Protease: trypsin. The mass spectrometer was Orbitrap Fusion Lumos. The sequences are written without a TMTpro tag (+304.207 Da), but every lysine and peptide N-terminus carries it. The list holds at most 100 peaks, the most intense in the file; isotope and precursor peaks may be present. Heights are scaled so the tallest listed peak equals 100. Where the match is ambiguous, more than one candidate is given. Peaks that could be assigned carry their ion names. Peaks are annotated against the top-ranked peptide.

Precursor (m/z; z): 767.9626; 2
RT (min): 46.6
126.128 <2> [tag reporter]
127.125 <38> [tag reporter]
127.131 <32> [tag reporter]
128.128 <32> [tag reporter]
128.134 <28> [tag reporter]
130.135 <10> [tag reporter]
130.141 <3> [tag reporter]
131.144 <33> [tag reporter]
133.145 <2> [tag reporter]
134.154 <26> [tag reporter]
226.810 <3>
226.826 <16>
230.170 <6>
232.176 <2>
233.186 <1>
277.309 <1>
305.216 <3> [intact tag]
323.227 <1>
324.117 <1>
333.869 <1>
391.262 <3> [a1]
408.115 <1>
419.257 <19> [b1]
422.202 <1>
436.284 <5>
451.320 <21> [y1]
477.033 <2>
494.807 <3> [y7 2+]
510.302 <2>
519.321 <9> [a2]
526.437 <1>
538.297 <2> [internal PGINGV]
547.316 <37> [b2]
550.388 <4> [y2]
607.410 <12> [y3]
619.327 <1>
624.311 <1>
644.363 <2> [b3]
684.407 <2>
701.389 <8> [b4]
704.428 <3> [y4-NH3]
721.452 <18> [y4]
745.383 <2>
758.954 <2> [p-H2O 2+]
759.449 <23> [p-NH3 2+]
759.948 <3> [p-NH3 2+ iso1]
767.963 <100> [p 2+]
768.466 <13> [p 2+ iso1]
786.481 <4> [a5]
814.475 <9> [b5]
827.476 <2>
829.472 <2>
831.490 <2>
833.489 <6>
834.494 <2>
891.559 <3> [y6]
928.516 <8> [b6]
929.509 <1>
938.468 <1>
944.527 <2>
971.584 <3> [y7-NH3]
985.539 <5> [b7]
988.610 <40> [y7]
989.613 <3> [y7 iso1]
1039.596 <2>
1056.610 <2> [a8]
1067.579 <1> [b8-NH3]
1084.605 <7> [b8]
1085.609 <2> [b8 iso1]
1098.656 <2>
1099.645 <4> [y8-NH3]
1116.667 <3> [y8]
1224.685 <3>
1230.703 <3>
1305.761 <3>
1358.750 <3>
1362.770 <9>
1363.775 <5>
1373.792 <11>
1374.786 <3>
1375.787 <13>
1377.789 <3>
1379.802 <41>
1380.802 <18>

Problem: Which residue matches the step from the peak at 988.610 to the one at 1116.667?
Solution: Spacing 128.057 -> glutamine (Q), residue mass 128.059.

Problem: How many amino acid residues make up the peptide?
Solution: Its length is 9 residues.

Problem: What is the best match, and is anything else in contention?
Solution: NQPGINGVK (very strong, 99%)

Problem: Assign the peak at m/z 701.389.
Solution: The peak at m/z 701.389 comes from b4, that is, the first 4 residues (NQPG), charge 1+.

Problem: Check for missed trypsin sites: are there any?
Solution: No site was missed.